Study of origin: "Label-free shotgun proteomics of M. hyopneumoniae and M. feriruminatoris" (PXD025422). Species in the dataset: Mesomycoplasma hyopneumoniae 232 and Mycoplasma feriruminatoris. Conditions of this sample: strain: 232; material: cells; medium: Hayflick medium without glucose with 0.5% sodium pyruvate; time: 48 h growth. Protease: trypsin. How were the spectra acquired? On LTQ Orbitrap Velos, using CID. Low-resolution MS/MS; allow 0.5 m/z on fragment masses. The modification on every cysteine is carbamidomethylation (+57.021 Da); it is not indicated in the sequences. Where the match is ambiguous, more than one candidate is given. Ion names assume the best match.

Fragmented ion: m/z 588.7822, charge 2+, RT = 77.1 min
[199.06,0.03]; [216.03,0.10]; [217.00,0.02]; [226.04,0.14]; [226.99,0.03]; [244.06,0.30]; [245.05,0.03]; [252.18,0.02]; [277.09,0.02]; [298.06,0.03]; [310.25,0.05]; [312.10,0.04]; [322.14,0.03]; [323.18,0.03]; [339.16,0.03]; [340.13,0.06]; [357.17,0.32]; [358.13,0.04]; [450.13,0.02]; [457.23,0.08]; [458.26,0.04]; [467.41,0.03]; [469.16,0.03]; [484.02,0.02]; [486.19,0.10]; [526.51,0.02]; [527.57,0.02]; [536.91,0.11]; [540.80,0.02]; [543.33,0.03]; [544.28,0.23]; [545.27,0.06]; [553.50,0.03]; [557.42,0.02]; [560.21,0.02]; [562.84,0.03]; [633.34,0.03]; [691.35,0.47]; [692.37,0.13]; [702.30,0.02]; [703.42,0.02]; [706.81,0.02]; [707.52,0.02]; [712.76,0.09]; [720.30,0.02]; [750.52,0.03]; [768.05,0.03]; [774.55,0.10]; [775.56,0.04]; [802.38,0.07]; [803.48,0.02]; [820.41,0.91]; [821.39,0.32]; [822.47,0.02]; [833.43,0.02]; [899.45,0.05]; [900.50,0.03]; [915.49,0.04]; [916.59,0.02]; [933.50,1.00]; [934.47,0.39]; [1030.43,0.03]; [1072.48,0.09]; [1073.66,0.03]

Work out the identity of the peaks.
y7 (933.50) | y6 (820.41) | y5 (691.35) | y7 M+1 (934.47) | b3 (357.17) | y6 M+1 (821.39) | b2 (244.06) | y4 (544.28) | b2-H2O (226.04) | y5 M+1 (692.37) | b4 (486.19) | a2 (216.03) | y3 (457.23) | y6-H2O (802.38) | y4 M+1 (545.27) | b3-NH3 (340.13) | y2 (310.25) | b3 M+1 (358.13) | y7-H2O (915.49) | b4-NH3 (469.16) | b3-H2O (339.16) | y7 2+ (467.41) | b5 (633.34) | b8 (1030.43) | b6 (720.30) | y6-H2O M+1 (803.48) | b6-H2O (702.30) | y7-H2O M+1 (916.59)

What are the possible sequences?
#1 NEIEFSFYK, probability 0.99

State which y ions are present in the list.
y2, y3, y4, y5, y6 and y7.

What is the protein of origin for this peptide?
Ribosome releasing factor (frr, Q600A5, Mesomycoplasma hyopneumoniae), residues 3 to 11.

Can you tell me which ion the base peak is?
Identity of m/z 933.50: y7 - the last 7 residues (IEFSFYK), charge 1+.

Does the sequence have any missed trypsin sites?
Zero missed sites.